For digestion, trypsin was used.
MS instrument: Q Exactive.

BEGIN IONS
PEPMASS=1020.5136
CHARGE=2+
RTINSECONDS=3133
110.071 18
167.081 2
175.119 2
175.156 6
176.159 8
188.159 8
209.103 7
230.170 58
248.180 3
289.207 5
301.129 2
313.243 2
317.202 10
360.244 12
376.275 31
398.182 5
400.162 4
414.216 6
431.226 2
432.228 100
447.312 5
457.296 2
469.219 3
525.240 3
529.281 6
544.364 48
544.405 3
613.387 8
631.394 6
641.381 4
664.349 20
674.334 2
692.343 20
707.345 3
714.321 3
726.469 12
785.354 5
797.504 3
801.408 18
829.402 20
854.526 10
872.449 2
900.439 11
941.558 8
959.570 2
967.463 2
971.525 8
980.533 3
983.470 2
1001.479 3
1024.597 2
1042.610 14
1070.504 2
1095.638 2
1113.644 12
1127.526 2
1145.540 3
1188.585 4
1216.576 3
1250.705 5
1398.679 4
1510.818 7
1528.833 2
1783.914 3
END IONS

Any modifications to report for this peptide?
Yes, the peptide bears a TMT 6/10/11-plex tag on the N-terminus, phosphorylation on S12 and a TMT 6/10/11-plex tag on K15.

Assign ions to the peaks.
y1 +K(+229.16) = 376.275, y2 +A = 447.312, y3 +P = 544.364, b1 +(+229.16)-S = 317.202, b2 +D = 432.228, b3 +P = 529.281, b4 +Y = 692.343, b5 +H = 829.402, b6 +A = 900.439, b7 +T = 1001.479, b9 +SG = 1145.540, b10 +A = 1216.576, y4-H3PO4 = 613.387, y5-H3PO4 = 726.469, y6-H3PO4 = 797.504, y7-H3PO4 = 854.526, y8-H3PO4 = 941.558, y9-H3PO4 = 1042.610, y10-H3PO4 = 1113.644, y11-H3PO4 = 1250.705, y13-H3PO4 = 1510.818, b2-H2O = 414.216, b4-H2O = 674.334, b7-H2O = 983.470, b8-H2O = 1070.504, b9-H2O = 1127.526, b12-H3PO4 = 1398.679, a1 = 289.207, a4 = 664.349, a5 = 801.408, a6 = 872.449, a10 = 1188.585, precursor-H3PO4^2+ = 971.525, HA internal = 209.103, YH internal = 301.129, PYH internal = 398.182, PYHA internal = 469.219, immonium H = 110.071, intact tag = 230.170

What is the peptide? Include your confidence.
(+229.16)-SDPYHATSGALS(+79.97)PAK(+229.16) (prob. 0.99)

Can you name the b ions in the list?
b1, b2, b3, b4, b5, b6, b7, b9 and b10.

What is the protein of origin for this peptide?
Gap junction alpha-1 protein (GJA1, P17302), residues 244 to 258.

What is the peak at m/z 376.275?
m/z 376.275, ion y1, the last residue (K), charge 1+.